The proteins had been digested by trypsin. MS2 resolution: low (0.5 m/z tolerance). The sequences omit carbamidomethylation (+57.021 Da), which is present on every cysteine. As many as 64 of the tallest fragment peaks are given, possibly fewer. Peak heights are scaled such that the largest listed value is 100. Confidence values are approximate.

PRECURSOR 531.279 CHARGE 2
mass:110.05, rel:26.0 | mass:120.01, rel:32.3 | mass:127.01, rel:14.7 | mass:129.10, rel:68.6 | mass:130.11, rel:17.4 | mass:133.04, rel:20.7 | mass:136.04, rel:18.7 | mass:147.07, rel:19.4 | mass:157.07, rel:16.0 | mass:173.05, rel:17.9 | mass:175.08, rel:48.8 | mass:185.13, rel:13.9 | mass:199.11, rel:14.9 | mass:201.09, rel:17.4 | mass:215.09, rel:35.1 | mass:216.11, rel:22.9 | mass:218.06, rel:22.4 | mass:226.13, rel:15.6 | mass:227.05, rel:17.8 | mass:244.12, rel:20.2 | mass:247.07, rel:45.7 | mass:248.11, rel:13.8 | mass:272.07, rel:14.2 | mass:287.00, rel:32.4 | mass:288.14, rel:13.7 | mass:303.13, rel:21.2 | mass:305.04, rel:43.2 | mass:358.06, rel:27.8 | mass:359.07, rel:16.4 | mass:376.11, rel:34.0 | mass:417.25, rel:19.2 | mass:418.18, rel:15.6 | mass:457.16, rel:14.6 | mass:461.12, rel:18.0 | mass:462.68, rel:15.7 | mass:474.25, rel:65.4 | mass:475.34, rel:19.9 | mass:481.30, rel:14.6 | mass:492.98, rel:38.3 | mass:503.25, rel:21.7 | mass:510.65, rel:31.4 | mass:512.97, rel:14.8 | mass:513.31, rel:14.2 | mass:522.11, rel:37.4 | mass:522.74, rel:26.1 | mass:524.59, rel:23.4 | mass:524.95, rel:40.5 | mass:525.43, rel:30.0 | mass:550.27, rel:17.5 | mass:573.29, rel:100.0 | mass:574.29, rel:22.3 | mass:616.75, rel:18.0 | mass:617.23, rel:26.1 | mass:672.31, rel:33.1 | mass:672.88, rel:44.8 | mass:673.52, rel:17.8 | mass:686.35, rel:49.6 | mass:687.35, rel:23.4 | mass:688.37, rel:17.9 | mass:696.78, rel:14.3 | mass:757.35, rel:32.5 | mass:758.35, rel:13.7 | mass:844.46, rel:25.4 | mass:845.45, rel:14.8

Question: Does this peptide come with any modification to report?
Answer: No, none to report.

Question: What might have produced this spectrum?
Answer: {"CGSAIVGGGKR": "99%"}

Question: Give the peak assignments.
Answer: 573.29 = y(6); 474.25 = y(5); 686.35 = y(7); 175.08 = y(1); 305.04 = b(3); 522.11 = prec-H2O²⁺; 376.11 = b(4); 757.35 = y(8); 287.00 = b(3)-H2O; 358.06 = b(4)-H2O; 844.46 = y(9); 687.35 = y(7) 13C; 218.06 = b(2); 574.29 = y(6) 13C; 303.13 = y(2); 133.04 = a(1); 475.34 = y(5) 13C; 417.25 = y(4); 157.07 = y(1)-H2O; 845.45 = y(9) 13C; 758.35 = y(8) 13C

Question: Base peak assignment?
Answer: That's y(6) at m/z 573.29, in other words the last 6 residues (VGGGKR), charge 1+.

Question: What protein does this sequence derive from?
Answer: Keratin, type II cytoskeletal 4 (KRT4, P19013), residues 17 to 27.

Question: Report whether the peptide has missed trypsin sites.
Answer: Yes; the enzyme missed 1, after K10.